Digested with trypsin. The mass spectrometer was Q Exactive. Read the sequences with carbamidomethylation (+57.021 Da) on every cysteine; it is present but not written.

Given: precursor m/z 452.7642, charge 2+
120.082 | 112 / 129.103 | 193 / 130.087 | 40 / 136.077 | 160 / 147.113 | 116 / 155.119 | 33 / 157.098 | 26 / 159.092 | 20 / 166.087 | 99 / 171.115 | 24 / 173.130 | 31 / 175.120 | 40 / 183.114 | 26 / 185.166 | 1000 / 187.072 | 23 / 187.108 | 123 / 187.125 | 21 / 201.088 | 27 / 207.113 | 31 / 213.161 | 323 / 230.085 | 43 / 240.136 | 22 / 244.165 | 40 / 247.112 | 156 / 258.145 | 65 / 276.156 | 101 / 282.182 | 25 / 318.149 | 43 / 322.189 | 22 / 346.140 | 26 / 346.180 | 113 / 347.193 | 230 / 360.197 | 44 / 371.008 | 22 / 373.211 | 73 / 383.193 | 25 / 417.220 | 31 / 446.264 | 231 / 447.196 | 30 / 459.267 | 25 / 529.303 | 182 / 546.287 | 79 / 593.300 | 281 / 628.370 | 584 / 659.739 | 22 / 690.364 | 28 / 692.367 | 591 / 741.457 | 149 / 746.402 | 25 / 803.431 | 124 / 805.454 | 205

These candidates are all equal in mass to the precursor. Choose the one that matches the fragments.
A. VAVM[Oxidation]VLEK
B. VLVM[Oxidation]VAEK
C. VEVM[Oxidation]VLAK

VLVM[Oxidation]VAEK, listed as B. Ion types: b and y; matched: 5 for A, 9 for B and 2 for C.

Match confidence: 0.99
Peaks accounted for: 147.113 is y1; 276.156 is y2; 347.193 is y3; 446.264 is y4; 593.300 is y5; 692.367 is y6; 805.454 is y7; 213.161 is b2; 459.267 is b4; 129.103 is y1-H2O; 130.087 is y1-NH3; 258.145 is y2-H2O; 529.303 is y5-CH4SO; 628.370 is y6-CH4SO; 741.457 is y7-CH4SO; 185.166 is a2; 171.115 is int. VA; 201.088 is int. AE; 247.112 is int. VM[Oxidation]; 318.149 is int. M[Oxidation]VA; 346.180 is int. VM[Oxidation]V; 360.197 is int. LVM[Oxidation]; 417.220 is int. VM[Oxidation]VA; 447.196 is int. M[Oxidation]VAE